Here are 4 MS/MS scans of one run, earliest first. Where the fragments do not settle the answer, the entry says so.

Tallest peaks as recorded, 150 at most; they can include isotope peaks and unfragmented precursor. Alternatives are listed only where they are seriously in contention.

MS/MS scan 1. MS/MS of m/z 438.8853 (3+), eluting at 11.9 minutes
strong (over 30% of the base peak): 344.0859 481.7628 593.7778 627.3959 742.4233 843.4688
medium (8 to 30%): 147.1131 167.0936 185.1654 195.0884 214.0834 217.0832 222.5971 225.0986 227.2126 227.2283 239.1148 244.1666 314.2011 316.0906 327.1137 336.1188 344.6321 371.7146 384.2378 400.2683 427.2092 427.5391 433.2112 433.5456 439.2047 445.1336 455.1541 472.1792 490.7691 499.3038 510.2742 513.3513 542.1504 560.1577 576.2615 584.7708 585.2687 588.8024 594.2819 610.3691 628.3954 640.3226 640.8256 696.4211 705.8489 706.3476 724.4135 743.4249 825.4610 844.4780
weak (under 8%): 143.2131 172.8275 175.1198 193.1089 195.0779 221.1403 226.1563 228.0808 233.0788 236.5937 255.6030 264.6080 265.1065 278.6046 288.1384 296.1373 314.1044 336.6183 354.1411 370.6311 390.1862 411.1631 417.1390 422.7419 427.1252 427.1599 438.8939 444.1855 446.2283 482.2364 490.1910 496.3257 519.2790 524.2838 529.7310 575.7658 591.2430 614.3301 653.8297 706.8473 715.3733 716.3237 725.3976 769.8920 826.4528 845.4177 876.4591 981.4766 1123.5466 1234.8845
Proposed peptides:
- KC[+45.9877]GHTN[+0.9840]NLRPK - 90%
Ions assigned: y1 147.11 | int GH-CO 167.09 | int GH 195.09 | int TN[+0.9840] 217.08 | y2-H2O 226.16 | b4-NH3 2+ 228.08 | b4 2+ 236.59 | int HT 239.11 | y2 244.17 | b5-NH3 2+ 278.60 | int GHT 296.14 | y5 2+ 314.20 | b6-NH3 2+ 336.12 | b6-NH3 2+ iso1 336.62 | int C[+45.9877]GH 344.09 | b6 2+ 344.63 | int HTN[+0.9840] 354.14 | y6 2+ 371.71 | int NLR 384.24 | y3 400.27 | int GHTN[+0.9840] 411.16 | precursor-NH3 3+ 433.21 | precursor-NH3 3+ iso1 433.55 | a4 444.19 | int C[+45.9877]GHT 445.13 | b4-NH3 455.15 | b4 472.18 | y8-H2O 2+ 481.76 | y8 2+ 490.77 | y4-NH3 496.33 | y9-H2O 2+ 510.27 | y4 513.35 | y9 2+ 519.28 | b10-H2O 2+ 575.77 | b10-NH3 2+ 576.26 | b10 2+ 584.77 | b10 2+ iso1 585.27 | y10 2+ 593.78 | y10 2+ iso1 594.28 | y5-NH3 610.37 | y5 627.40 | y5 iso1 628.40 | y6-NH3 725.40 | y6 742.42 | y6 iso1 743.42 | y7-H2O 825.46 | y7 843.47 | y7 iso1 844.48

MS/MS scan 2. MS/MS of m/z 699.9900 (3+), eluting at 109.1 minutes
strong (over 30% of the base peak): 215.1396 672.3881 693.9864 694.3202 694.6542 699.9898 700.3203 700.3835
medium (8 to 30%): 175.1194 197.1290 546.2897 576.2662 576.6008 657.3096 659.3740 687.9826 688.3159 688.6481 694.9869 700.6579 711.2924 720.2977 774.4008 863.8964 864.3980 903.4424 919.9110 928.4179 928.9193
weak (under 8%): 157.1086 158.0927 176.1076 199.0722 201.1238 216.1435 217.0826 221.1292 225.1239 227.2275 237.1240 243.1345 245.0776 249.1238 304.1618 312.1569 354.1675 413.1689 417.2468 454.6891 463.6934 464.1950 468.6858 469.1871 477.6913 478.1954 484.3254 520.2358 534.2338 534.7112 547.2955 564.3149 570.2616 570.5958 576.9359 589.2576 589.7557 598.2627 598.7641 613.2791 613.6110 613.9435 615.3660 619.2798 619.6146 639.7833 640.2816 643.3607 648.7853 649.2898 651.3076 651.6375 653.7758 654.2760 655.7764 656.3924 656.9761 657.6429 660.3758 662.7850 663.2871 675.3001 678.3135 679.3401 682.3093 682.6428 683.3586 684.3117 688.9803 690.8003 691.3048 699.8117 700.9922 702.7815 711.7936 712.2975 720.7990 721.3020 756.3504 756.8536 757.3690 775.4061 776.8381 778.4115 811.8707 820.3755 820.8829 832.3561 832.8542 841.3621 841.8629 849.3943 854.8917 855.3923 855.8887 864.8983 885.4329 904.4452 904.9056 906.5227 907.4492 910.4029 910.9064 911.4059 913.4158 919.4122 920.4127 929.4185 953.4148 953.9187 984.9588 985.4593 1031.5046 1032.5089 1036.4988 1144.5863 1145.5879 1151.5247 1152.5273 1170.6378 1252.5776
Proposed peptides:
- ELESQLSELQEDLELER and a calcium ion in place of two protons (+37.947 Da), position not fixed by the fragments - 90%
Ions assigned: y1-H2O 157.11 | y1-NH3 158.09 | y1 175.12 | int ES-H2O 199.07 | int LS 201.12 | a2 215.14 | a2 iso1 216.14 | int ES 217.08 | b2-H2O 225.12 | b2 243.13 | int ED 245.08 | y2 304.16 | b3-H2O 354.17 | y3 417.25 | y4 546.29 | y4 iso1 547.30 | y14 3+ 576.27 | y14 3+ iso1 576.60 | y14 3+ iso2 576.94 | y15 3+ 619.28 | y15 3+ iso1 619.61 | y16 3+ 656.98 | y16 3+ iso1 657.31 | y16 3+ iso2 657.64 | y5 659.37 | y5 iso1 660.38 | y11-H2O 2+ 690.80 | y11-H2O 2+ iso1 691.30 | precursor-H2O 3+ 693.99 | precursor-H2O 3+ iso1 694.32 | precursor-H2O 3+ iso2 694.65 | precursor-H2O 3+ iso3 694.99 | precursor 3+ 699.99 | precursor 3+ iso1 700.32 | precursor 3+ iso2 700.66 | precursor 3+ iso3 700.99 | y12 2+ 756.35 | y12 2+ iso1 756.85 | y6-NH3 757.37 | y6 774.40 | y6 iso1 775.41 | y13-NH3 2+ 811.87 | y13 2+ 820.38 | y13 2+ iso1 820.88 | y14-H2O 2+ 854.89 | y14-H2O 2+ iso1 855.39 | y14-H2O 2+ iso2 855.89 | y14 2+ 863.90 | y14 2+ iso1 864.40 | y14 2+ iso2 864.90 | y7-H2O 885.43 | y7 903.44 | y7 iso1 904.45 | y15-H2O 2+ 919.41 | y15-H2O 2+ iso1 919.91 | y15-H2O 2+ iso2 920.41 | y15 2+ 928.42 | y15 2+ iso1 928.92 | y15 2+ iso2 929.42 | y16 2+ 984.96 | y16 2+ iso1 985.46 | y8 1031.50 | y8 iso1 1032.51 | y9 1144.59 | y9 iso1 1145.59

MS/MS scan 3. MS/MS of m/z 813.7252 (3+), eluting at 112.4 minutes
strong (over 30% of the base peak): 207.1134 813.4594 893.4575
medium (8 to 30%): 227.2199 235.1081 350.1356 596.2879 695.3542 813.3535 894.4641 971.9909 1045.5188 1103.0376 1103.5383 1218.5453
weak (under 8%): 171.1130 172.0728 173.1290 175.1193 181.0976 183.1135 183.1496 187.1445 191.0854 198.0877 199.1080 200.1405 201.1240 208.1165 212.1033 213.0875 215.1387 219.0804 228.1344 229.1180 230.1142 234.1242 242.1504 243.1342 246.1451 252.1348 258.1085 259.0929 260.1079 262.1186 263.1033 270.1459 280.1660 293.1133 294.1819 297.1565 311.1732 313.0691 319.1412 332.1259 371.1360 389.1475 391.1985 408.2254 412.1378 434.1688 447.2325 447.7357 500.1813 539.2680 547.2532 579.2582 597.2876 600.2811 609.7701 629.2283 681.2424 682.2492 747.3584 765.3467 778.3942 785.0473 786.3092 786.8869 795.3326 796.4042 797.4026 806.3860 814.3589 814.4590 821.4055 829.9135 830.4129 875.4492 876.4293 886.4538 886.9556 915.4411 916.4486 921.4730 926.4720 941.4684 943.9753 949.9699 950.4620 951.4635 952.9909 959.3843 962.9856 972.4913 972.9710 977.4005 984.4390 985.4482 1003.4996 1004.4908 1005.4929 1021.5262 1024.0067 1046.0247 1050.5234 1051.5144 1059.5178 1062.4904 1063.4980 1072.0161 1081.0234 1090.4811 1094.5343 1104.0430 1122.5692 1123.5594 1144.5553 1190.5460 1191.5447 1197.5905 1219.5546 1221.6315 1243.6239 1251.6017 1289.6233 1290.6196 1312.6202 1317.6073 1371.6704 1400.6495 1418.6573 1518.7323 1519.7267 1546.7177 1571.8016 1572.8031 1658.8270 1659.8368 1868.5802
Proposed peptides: unassigned

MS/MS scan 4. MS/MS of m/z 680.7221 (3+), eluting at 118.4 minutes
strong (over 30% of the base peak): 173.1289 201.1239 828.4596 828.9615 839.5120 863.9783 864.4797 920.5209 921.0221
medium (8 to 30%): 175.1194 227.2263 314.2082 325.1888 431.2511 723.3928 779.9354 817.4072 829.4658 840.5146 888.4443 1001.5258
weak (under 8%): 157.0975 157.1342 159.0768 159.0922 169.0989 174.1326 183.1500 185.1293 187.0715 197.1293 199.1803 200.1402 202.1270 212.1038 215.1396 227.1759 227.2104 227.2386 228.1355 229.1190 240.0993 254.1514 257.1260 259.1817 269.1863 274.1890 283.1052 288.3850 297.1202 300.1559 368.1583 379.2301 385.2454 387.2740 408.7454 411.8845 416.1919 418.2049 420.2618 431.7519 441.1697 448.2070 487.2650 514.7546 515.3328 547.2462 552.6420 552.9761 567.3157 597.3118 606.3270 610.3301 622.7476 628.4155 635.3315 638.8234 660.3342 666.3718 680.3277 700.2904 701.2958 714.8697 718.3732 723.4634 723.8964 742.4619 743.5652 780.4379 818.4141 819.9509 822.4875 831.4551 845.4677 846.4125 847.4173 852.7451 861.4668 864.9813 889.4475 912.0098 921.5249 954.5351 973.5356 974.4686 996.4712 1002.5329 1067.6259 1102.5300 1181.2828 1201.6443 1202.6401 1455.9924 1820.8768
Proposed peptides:
- SLLAPLNLEIDPNIQIVR and a sodium ion in place of a proton (+21.982 Da), position not fixed by the fragments - 90%
Ions assigned: int LA-CO 157.13 | int AP 169.10 | a2 173.13 | a2 iso1 174.13 | y1 175.12 | int LA 185.13 | int LL-CO 199.18 | int LN-CO 200.14 | b2 201.12 | b2 iso1 202.13 | int PN 212.10 | int LL 227.18 | int LN 228.14 | int ID 229.12 | y2 274.19 | b3 314.21 | int PLN 325.19 | b4 385.25 | y3 387.27 | y7 2+ 420.26 | y4 515.33 | y5 628.42 | y11 2+ 666.37 | y12 2+ 723.39 | y12 2+ iso1 723.90 | y6 742.46 | y13 2+ 779.94 | y13 2+ iso1 780.44 | y14-NH3 2+ 819.95 | y7-NH3 822.49 | y14 2+ 828.46 | y14 2+ iso1 828.96 | y14 2+ iso2 829.47 | y7 839.51 | y7 iso1 840.51 | y15 2+ 863.98 | y15 2+ iso1 864.48 | y15 2+ iso2 864.98 | y16-NH3 2+ 912.01 | y16 2+ 920.52 | y16 2+ iso1 921.02 | y16 2+ iso2 921.52 | y8 954.54 | b9 973.54 | y9 1067.63 | b11 1201.64 | b11 iso1 1202.64

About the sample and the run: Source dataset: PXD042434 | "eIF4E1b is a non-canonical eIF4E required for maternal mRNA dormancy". The sample originates from Danio rerio. Protein cleavage by trypsin. Method used for fragmentation: HCD.